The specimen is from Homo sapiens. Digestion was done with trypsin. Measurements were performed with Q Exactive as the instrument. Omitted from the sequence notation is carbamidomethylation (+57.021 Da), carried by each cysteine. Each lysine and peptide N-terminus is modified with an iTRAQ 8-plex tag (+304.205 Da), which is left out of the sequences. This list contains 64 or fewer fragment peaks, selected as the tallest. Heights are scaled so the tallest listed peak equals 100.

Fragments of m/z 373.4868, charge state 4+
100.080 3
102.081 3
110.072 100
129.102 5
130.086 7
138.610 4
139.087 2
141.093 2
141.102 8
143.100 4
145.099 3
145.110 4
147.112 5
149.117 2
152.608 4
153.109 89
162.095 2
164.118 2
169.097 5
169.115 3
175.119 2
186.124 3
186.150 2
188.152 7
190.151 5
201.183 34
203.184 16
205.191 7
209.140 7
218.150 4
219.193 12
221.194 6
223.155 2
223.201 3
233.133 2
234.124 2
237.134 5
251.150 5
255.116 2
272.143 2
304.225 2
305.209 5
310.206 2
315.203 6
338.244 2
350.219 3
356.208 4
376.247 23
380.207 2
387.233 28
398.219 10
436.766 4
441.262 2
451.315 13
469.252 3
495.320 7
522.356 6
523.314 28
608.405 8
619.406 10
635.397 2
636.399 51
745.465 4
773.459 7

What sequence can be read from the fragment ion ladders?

Converting the precursor at m/z 373.4868 (4+) to neutral mass gives 1489.918 Da.

The y-ion series, read from the C-terminus, with a start of 19.018 (water plus a proton):
y1 451.315: +432.297 = K(+304.21)
y2 522.356: +71.041 = A
y3 619.406: +97.050 = P
Step from the last y ion to MH+: 871.52 = a stretch that the mass alone does not identify

b series (read from the N-terminus; start 1.007, a proton):
b1 376.247: +375.240 = A with the terminal +304.21
b2 523.314: +147.067 = F
b3 636.399: +113.085 = L/I
b4 773.459: +137.060 = H

Across the two ladders, b 773.459 to the complement of y 619.406: 99.07 = V

AFLHVPAK is the matched peptide, and its calculated mass is 1489.923 Da. The mass differences alone cannot distinguish L from I.

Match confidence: 99%
Peak annotations: immonium H at 110.07; internal PA-28 at 141.10; internal PA at 169.10; internal HV-28 at 209.14; internal LH-28 at 223.16; internal HV at 237.13; internal LH at 251.15; cleaved tag at 305.21; y3^2+ at 310.21; internal LHV at 350.22; b1 at 376.25; b4^2+ at 387.23; internal FLH at 398.22; b5^2+ at 436.77; y1 at 451.32; a2 at 495.32; y2 at 522.36; b2 at 523.31; a3 at 608.41; y3 at 619.41; b3 at 636.40; a4 at 745.47; b4 at 773.46